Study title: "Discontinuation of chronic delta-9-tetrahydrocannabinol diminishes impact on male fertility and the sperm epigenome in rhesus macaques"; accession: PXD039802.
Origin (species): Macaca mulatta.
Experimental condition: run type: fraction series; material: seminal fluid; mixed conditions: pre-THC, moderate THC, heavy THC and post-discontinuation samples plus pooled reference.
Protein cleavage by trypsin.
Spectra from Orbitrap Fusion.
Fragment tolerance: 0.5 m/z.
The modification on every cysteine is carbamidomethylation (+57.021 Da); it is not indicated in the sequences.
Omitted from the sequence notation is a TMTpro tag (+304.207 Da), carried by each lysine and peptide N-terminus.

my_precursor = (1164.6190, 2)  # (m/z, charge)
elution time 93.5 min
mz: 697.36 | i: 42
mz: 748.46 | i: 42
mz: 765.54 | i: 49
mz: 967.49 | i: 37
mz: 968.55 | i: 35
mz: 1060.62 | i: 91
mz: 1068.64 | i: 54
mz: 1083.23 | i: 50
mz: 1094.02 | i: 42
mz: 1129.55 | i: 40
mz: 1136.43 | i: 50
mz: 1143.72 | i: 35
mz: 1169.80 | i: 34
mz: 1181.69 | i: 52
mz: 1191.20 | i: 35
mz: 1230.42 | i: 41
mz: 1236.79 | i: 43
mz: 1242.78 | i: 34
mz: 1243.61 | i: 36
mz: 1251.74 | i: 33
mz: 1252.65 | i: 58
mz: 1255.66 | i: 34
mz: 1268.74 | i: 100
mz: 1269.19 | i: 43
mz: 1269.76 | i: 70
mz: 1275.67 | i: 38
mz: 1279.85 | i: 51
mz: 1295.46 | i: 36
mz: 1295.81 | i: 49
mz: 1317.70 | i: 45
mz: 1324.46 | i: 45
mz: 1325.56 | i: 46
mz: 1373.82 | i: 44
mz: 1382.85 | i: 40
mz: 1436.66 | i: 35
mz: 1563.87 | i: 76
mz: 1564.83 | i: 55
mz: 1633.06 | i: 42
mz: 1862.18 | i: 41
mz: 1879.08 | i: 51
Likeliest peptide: YAASSYLSLTSDQWK
Match probability: 90%
Other candidates: none
Modified residues: only the fixed ones
Theoretical neutral mass: 2327.2295 Da
Mass error: -2.6 ppm
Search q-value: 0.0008
Measured neutral mass: 2327.223 Da
Stretches of unproven order: Y1-S4, S5-L7, S11-D12, Q13-K15
Assignments:
1268.74: y8+
1060.62: b7+
1563.87: b12+
1564.83: b12+ iso1
1068.64: y6+
1181.69: y7+
765.54: y3+
697.36: b4+
967.49: y5+